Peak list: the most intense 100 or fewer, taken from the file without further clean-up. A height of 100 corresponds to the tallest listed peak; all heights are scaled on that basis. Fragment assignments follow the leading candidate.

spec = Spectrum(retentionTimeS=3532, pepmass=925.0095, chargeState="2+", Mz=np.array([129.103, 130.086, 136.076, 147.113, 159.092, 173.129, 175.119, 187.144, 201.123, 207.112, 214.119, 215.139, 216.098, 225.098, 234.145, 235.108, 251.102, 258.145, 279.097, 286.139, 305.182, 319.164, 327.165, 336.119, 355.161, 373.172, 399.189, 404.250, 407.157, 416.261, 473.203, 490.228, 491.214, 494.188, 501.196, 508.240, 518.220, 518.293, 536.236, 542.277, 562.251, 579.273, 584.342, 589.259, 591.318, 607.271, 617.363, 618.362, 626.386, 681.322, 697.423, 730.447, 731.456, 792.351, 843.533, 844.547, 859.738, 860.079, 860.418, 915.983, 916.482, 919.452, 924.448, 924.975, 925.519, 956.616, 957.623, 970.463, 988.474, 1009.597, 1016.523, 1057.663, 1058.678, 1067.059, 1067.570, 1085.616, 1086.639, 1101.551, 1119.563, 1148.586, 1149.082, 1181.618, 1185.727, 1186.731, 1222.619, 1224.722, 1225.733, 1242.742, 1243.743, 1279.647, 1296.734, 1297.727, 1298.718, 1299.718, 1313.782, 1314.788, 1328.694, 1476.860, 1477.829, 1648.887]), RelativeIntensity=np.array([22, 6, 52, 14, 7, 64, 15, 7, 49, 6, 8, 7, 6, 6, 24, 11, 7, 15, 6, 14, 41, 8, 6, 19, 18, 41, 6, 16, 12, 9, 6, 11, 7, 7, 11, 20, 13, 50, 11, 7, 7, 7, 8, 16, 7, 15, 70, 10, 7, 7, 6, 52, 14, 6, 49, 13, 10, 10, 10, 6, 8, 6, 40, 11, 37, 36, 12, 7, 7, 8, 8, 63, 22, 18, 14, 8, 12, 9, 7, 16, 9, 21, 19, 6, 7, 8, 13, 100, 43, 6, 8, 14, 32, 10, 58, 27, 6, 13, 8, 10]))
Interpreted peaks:
1242.742 → y12
617.363 → y6
173.129 → a2
1057.663 → y10
1313.782 → y13
136.076 → immonium Y
730.447 → y7
518.293 → y5
201.123 → b2
843.533 → y8
1243.743 → y12 isotope
373.172 → b4
305.182 → y3
956.616 → y9
1314.788 → y13 isotope
234.145 → y2
129.103 → y1-H2O
508.240 → a5
1185.727 → y11
336.119 → internal-GDY
355.161 → b4-H2O
589.259 → b6-H2O
404.250 → y4
258.145 → b3
607.271 → b6
731.456 → y7 isotope
286.139 → internal-LGD
147.113 → y1
518.220 → b5-H2O
957.623 → y9 isotope
407.157 → internal-GDYA
536.236 → b5
235.108 → internal-YA
1648.887 → y16
618.362 → y6 isotope
1101.551 → b11-H2O
1224.722 → y12-H2O
214.119 → internal-VN
988.474 → b10-H2O
215.139 → internal-TL
251.102 → internal-DY-CO
187.144 → internal-TL-CO
1119.563 → b11
207.112 → internal-YA-CO
279.097 → internal-DY
792.351 → b8
130.086 → y1-NH3
1186.731 → y11 isotope
Rank 1: SLGDYAGQTLLIVNVASK (0.99)
Modifications: none
Theoretical neutral mass: 1847.9993 Da
Matched intensity: 67%
Protein: Glutathione peroxidase (btuE, Q0RPU4)
Position in protein: 17-34
Species: Frankia alni
Residues whose order the peaks leave open: S1-L2

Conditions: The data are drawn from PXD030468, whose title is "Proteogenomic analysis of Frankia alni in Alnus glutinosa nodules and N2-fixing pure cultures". Taxonomy: Frankia alni. Recorded for this sample: strain: ACN14a. Digest: trypsin. MS instrument: Q Exactive HF.